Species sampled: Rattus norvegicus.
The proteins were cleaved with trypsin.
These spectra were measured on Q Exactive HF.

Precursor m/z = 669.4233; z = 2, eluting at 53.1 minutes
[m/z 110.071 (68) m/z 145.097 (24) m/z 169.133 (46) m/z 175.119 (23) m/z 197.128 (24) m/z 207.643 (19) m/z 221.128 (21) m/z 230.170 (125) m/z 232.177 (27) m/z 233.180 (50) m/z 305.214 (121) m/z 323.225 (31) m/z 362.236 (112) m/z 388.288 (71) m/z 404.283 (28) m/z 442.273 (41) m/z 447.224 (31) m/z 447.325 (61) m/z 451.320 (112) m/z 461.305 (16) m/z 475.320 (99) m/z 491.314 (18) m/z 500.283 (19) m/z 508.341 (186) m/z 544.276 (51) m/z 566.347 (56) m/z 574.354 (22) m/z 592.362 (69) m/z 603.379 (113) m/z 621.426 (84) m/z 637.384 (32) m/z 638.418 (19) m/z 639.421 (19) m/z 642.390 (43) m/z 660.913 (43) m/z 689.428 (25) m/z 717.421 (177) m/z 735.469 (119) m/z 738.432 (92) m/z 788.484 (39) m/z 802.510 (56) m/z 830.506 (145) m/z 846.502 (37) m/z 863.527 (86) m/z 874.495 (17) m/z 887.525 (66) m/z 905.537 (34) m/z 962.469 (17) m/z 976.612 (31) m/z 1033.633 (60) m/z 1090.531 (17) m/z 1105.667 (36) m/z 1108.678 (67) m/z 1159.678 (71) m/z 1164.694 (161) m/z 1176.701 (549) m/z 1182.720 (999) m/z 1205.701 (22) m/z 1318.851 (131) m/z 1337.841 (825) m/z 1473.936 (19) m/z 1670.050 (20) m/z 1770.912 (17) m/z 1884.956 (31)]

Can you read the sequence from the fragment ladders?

The precursor's neutral mass is 1336.832 Da, given m/z 669.4233 and charge 2+.

In the y series, reading runs from the C-terminus and begins at water plus a proton (19.018):
y1 451.320: +432.302 = K(+304.21)
y2 508.341: +57.021 = G
y3 621.426: +113.085 = L/I
y4 735.469: +114.043 = N
y5 863.527: +128.058 = Q
y6 976.612: +113.085 = L/I
Whole peptide (MH+) minus the last y ion: 361.23 = G with the terminal +304.21

The b ions, taken from the N-terminus, build up from a proton (1.007):
b1 362.236: +361.229 = G with the terminal +304.21
b2 475.320: +113.084 = L/I
b3 603.379: +128.059 = Q
b4 717.421: +114.042 = N
b5 830.506: +113.085 = L/I
b6 887.525: +57.019 = G
The gap from the last b ion to the whole peptide (MH+, less water) is 432.30, which corresponds to K(+304.21)

Peptide: [TMTpro]-GIQNLGK[TMTpro] | calculated mass: 1336.832 Da. Note that the steps do not separate L from I.

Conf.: 0.99
Ion assignments: tag ion = 305.214 | b1 = 362.236 | a2 = 447.325 | y1 = 451.320 | b2 = 475.320 | y2-NH3 = 491.314 | y2 = 508.341 | b3 = 603.379 | y3 = 621.426 | p-NH3 2+ = 660.913 | a4 = 689.428 | b4 = 717.421 | y4 = 735.469 | a5 = 802.510 | b5 = 830.506 | y5-NH3 = 846.502 | y5 = 863.527 | b6 = 887.525 | y6 = 976.612 | p = 1337.841